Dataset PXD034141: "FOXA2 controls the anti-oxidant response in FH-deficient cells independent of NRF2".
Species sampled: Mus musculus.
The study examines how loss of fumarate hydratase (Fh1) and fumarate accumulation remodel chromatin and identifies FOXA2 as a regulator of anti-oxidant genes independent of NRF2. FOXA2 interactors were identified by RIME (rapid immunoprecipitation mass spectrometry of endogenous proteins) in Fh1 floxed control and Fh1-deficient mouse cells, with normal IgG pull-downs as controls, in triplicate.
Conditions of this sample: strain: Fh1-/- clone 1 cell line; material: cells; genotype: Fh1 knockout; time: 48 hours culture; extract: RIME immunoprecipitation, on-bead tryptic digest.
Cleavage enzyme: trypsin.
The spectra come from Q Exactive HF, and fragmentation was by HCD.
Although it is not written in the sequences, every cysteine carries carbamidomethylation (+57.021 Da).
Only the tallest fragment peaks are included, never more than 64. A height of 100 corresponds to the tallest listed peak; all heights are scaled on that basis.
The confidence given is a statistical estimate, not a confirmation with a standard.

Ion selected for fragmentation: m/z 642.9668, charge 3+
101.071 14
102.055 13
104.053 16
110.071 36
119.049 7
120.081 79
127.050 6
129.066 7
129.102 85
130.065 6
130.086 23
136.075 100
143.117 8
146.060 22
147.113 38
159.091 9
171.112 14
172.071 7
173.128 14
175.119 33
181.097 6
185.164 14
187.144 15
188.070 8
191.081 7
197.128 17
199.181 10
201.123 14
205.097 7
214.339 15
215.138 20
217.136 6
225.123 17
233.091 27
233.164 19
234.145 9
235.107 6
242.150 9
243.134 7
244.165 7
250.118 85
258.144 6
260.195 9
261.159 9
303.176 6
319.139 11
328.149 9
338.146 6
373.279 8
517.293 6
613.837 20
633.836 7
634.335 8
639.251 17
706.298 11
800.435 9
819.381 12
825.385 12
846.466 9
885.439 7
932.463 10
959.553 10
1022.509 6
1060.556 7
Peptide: NYPTEWNHMEHDLLK (0.90)
Modifications: none
Molecular formula: C86H123N23O26S
Precursor error: +2.9 ppm
Bond coverage: 6 of 14
Species: Mus musculus
Order not fixed by the main ion series: N1-Y2, P3-N7, M9-D12
Labelled peaks: 147.113 = y1 +K | 260.195 = y2 +L | 373.279 = y3 +L | 187.144 = y3 2+ | 885.439 = y7 | 1022.509 = y8 +H | 825.385 = y13 2+ | 129.102 = y1-H2O | 130.086 = y1-NH3 | 250.118 = a2 | 328.149 = int PTE | 102.055 = Imm-E | 104.053 = Imm-M | 110.071 = Imm-H | 136.075 = Imm-Y | 159.091 = Imm-W